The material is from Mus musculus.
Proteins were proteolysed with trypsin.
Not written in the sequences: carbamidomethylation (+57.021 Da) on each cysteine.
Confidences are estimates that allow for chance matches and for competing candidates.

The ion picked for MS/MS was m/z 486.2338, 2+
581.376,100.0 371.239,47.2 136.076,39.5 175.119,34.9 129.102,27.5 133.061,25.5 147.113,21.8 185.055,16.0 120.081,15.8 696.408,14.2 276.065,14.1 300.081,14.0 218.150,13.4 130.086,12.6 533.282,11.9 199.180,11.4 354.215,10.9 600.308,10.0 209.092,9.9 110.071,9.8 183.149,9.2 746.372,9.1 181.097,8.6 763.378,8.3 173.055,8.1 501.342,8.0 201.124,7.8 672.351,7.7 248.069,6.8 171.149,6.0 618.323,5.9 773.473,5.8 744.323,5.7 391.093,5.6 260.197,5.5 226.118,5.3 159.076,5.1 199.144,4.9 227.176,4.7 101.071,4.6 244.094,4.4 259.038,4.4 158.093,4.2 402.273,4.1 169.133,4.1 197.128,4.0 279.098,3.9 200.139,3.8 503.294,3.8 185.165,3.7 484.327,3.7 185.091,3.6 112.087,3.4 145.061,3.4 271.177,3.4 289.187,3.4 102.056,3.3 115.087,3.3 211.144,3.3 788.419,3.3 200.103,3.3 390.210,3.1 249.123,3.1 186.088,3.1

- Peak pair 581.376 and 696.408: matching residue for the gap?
  gap=115.032; residue=aspartate (D); residue mass=115.027

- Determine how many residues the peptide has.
  8 residues in total.

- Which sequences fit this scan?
  DCDPIPVR
Probability correct: 0.99

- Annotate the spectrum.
  581.38	y5
371.24	y3
175.12	y1
696.41	y6
276.07	b2
354.22	y3-NH3
248.07	a2
391.09	b3
158.09	y1-NH3
484.33	y4
112.09	R-NH3 immonium